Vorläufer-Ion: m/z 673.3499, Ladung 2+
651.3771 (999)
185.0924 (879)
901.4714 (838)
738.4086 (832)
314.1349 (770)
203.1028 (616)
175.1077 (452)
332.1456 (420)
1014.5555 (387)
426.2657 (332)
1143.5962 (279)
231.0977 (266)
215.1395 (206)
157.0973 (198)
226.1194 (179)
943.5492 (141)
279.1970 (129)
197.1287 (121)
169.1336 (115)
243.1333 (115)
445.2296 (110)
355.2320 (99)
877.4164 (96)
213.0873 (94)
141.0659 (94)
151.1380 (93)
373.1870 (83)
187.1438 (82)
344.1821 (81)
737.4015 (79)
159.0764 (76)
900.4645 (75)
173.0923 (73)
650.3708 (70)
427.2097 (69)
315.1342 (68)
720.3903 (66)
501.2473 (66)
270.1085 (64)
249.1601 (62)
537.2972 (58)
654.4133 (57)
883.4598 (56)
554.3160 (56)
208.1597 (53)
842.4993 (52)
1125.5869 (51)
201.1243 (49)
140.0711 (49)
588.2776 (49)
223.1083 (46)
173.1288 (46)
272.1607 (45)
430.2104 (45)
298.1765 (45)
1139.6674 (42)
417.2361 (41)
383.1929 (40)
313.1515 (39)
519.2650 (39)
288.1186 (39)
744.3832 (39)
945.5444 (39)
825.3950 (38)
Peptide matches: {"TTELYSPQFGAK[+4.0251]": 0.99}
Formula: C61H88[2H]4N14O20 | Precursor mass error: -0.8 ppm | Share of listed intensity explained: 78% | Species: Homo sapiens | Stretches of unproven order: P7-Q8, G10-A11
Identified fragments:
* 151.14 = y1
* 175.11 = a2
* 185.09 = b2-H2O
* 203.10 = b2
* 213.09 = internal TE-H2O
* 215.14 = internal EL-CO
* 226.12 = internal PQ
* 231.10 = internal TE
* 243.13 = internal EL
* 279.20 = y3
* 313.15 = internal SPQ
* 314.13 = b3-H2O
* 332.15 = b3
* 344.18 = internal TEL
* 373.19 = internal PQF
* 417.24 = a4
* 426.27 = y4
* 430.21 = internal PQFG
* 445.23 = b4
* 501.25 = internal PQFGA
* 537.30 = y5-NH3
* 651.38 = y6
* 738.41 = y7
* 883.46 = y8-H2O
* 901.47 = y8
* 1014.56 = y9
* 1125.59 = y10-H2O
* 1143.60 = y10

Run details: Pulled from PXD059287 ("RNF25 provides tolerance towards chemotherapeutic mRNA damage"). The sample derives from Homo sapiens. Sample details: strain: HAP1; material: cells; dose: 5 µM; time: 4 hours; extract: diGly (ubiquitin remnant) peptide enrichment. Proteolytic enzyme: trypsin. The mass spectrometer used was Q Exactive Plus, with HCD as the fragmentation method.